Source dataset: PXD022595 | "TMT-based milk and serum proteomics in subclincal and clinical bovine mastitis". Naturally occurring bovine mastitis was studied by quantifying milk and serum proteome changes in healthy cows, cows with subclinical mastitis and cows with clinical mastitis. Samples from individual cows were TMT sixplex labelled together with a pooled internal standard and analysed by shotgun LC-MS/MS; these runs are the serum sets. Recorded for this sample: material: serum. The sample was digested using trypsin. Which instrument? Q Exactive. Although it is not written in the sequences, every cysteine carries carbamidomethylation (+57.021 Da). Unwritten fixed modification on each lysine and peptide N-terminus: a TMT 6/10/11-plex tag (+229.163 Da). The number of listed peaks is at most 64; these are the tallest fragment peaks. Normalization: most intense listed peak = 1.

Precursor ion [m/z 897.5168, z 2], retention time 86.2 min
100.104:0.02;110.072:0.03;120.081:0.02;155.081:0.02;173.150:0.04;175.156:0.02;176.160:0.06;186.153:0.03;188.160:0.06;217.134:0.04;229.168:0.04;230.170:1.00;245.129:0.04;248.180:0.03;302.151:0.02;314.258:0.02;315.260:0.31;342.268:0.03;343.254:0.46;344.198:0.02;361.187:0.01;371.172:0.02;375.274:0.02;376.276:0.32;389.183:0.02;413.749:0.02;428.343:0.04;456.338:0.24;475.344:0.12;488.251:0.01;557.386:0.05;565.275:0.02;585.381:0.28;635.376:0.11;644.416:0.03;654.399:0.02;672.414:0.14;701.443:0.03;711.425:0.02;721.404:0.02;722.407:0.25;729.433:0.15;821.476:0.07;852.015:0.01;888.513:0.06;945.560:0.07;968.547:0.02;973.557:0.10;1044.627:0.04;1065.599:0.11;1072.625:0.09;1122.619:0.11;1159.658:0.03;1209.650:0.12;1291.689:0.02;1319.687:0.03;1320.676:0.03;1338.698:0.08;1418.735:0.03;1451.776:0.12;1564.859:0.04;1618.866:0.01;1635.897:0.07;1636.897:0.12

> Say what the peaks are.
376.276 → y1
475.344 → y2
635.376 → y3
722.407 → y4
821.476 → y5
968.547 → y6
1065.599 → y7
1122.619 → y8
1209.650 → y9
1338.698 → y10
1451.776 → y11
343.254 → b1
456.338 → b2
585.381 → b3
672.414 → b4
729.433 → b5
973.557 → b7
1072.625 → b8
1159.658 → b9
1319.687 → b10
1320.676 → y10-H2O
654.399 → b4-H2O
711.425 → b5-H2O
315.260 → a1
428.343 → a2
557.386 → a3
644.416 → a4
701.443 → a5
945.560 → a7
1044.627 → a8
1291.689 → a10
888.513 → precursor-H2O++
155.081 → int. GP
217.134 → int. PF-CO
245.129 → int. PF
302.151 → int. GPF
344.198 → int. PFV
389.183 → int. SGPF
120.081 → imm(F)
230.170 → cleaved tag

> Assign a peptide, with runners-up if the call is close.
1) ILESGPFVSCVK (0.99)

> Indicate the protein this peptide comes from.
Serotransferrin (TF, Q29443), residues 48 to 59.

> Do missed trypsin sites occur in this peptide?
There are none.

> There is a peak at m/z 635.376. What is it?
The ion y3 gives the peak at m/z 635.376; it corresponds to the last 3 residues (CVK), charge 1+.